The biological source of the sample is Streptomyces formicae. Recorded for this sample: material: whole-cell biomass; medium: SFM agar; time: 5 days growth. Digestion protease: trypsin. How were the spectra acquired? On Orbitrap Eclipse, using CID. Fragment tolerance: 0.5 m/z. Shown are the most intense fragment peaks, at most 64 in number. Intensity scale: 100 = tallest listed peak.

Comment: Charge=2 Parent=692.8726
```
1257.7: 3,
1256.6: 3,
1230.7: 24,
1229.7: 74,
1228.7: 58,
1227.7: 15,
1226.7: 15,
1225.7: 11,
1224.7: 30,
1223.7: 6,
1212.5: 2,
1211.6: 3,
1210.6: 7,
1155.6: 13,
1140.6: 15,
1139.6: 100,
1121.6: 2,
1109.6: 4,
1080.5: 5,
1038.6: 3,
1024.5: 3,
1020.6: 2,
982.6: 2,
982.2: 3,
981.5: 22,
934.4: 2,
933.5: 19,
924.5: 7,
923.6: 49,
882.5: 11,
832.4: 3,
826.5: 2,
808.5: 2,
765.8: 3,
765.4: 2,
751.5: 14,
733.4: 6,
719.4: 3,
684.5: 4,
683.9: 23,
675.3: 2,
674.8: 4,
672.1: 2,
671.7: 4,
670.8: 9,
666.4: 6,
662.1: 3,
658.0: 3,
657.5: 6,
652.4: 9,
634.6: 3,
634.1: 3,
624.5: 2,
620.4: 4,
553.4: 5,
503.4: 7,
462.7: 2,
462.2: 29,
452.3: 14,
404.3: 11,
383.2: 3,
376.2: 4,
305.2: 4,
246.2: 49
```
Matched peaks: 246.2 = y2 +AR; 462.2 = y4 +TD; 832.4 = y8; 933.5 = y9 +T; 452.3 = b1 +(tmtpro)-F; 553.4 = b2 +T; 652.4 = b3 +V; 751.5 = b4 +V; 808.5 = b5 +G; 923.6 = b6 +D; 1024.5 = b7 +T; 1139.6 = b8 +D; 1210.6 = b9 +A; 1121.6 = b8-H2O; 624.5 = a3; 683.9 = prec-H2O²⁺; 924.5 = b6+i; 934.4 = y9+i; 1140.6 = b8+i; 1211.6 = b9+i
Hits: {"(tmtpro)-FTVVGDTDAR": "99%"}
Mods: a TMTpro tag on the N-terminus
Intensity explained: 47%
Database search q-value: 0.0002
Protein match: Secreted protein (KY5_1957c, A0A291Q657)
Order not fixed by the main ion series: none